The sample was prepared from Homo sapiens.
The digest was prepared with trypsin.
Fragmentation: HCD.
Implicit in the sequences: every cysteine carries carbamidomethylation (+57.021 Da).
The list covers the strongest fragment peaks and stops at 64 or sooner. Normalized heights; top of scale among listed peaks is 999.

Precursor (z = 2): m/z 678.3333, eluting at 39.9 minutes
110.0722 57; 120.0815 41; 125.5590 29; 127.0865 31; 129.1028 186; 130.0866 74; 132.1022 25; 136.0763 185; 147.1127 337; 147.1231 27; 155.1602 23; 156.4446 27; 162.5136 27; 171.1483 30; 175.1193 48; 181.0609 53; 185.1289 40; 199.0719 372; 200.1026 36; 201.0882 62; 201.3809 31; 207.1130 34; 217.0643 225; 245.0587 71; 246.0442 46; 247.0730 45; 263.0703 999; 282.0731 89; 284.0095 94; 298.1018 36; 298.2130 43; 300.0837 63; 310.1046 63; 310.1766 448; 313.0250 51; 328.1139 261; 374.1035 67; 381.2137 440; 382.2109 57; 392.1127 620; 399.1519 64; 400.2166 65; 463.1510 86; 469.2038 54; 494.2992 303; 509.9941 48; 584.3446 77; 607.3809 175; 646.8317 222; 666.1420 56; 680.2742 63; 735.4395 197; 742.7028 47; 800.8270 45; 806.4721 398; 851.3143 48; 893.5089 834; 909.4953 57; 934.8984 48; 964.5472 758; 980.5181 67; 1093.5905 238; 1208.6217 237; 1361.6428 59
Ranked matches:
1) M[+15.9949]DEASAQLLAYK: near certain
Chemical formula: C58H94N14O21S
Calculated mass: 1354.6439 Da
Precursor mass error: +6.0 ppm
Share of listed intensity explained: 78%
Cleavages seen: 11 of 11
Protein match: MANSC domain-containing protein 1 (MANSC1, Q9H8J5)
Residues: 188-199
Measured neutral mass: 1354.652 Da
What each peak is:
110.0722 57 unassigned; 120.0815 41 unassigned; 125.5590 29 unassigned; 127.0865 31 unassigned; 129.1028 186 y1-H2O; 130.0866 74 y1-NH3; 132.1022 25 unassigned; 136.0763 185 imm. Y; 147.1127 337 y1; 147.1231 27 unassigned; 155.1602 23 unassigned; 156.4446 27 unassigned; 162.5136 27 unassigned; 171.1483 30 unassigned; 175.1193 48 unassigned; 181.0609 53 unassigned; 185.1289 40 internal LA; 199.0719 372 b2-CH4SO; 200.1026 36 internal AQ; 201.0882 62 internal EA; 201.3809 31 unassigned; 207.1130 34 unassigned; 217.0643 225 unassigned; 245.0587 71 b2-H2O; 246.0442 46 unassigned; 247.0730 45 unassigned; 263.0703 999 b2; 282.0731 89 unassigned; 284.0095 94 unassigned; 298.1018 36 unassigned; 298.2130 43 internal LLA; 300.0837 63 unassigned; 310.1046 63 unassigned; 310.1766 448 y2; 313.0250 51 unassigned; 328.1139 261 b3-CH4SO; 374.1035 67 b3-H2O; 381.2137 440 y3; 382.2109 57 unassigned; 392.1127 620 b3; 399.1519 64 b4-CH4SO; 400.2166 65 internal SAQL; 463.1510 86 b4; 469.2038 54 unassigned; 494.2992 303 y4; 509.9941 48 unassigned; 584.3446 77 unassigned; 607.3809 175 y5; 646.8317 222 unassigned; 666.1420 56 unassigned; 680.2742 63 unassigned; 735.4395 197 y6; 742.7028 47 unassigned; 800.8270 45 unassigned; 806.4721 398 y7; 851.3143 48 unassigned; 893.5089 834 y8; 909.4953 57 unassigned; 934.8984 48 unassigned; 964.5472 758 y9; 980.5181 67 unassigned; 1093.5905 238 y10; 1208.6217 237 y11; 1361.6428 59 unassigned